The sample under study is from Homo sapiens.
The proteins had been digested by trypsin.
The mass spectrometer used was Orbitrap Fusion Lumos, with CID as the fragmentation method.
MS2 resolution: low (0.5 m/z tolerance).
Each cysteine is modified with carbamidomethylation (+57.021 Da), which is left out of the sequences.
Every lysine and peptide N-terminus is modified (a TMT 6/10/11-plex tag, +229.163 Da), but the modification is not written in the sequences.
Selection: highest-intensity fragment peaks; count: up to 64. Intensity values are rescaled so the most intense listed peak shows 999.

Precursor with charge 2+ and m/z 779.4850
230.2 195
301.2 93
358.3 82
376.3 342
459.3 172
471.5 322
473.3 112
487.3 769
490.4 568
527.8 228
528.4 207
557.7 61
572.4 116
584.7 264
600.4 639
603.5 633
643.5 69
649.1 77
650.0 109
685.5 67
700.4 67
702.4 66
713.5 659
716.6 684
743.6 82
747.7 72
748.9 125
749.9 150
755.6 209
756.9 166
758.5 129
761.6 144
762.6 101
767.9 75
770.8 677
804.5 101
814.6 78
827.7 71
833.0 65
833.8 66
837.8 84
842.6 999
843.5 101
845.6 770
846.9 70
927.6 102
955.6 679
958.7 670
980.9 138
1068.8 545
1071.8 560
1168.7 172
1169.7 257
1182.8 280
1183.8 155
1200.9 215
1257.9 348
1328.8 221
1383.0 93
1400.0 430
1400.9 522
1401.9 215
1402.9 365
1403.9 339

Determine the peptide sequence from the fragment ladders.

For precursor m/z 779.4850 and charge 2+: neutral mass 1556.955 Da.

y series, reading in from the C-terminus, initial value water plus a proton (19.018):
y1 376.3: +357.3 = K(+229.16)
y2 490.4: +114.1 = N
y3 603.5: +113.1 = L/I
y4 716.6: +113.1 = L/I
y5 845.6: +129.0 = E
y6 958.7: +113.1 = L/I
y7 1071.8: +113.1 = L/I
y8 1200.9: +129.1 = E
y9 1257.9: +57.0 = G
End of the y ladder to MH+: 300.1 = A with the terminal +229.16

Take a proton (1.007) as the start and read the b series from the N-terminus:
b1 301.2: +300.2 = A with the terminal +229.16
b2 358.3: +57.1 = G
b3 487.3: +129.0 = E
b4 600.4: +113.1 = L/I
b5 713.5: +113.1 = L/I
b6 842.6: +129.1 = E
b7 955.6: +113.0 = L/I
b8 1068.8: +113.2 = L/I
b9 1182.8: +114.0 = N
Remainder from the last b ion to MH+ minus water: 357.2 = K(+229.16)

For the matched peptide, AGEIIEIINK, the calculated mass is 1556.954 Da. The mass differences alone cannot distinguish L from I.

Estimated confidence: 0.99
Fragment matches:
b1: 301.2
b2: 358.3
y1: 376.3
a3: 459.3
y2-NH3: 473.3
b3: 487.3
y2: 490.4
a4: 572.4
b4: 600.4
y3: 603.5
a5: 685.5
b5: 713.5
y4: 716.6
parent-H2O²⁺: 770.8
a6: 814.6
y5-H2O: 827.7
b6: 842.6
b6 13C: 843.5
y5: 845.6
a7: 927.6
b7: 955.6
y6: 958.7
b8: 1068.8
y7: 1071.8
b9: 1182.8
y8: 1200.9
y9: 1257.9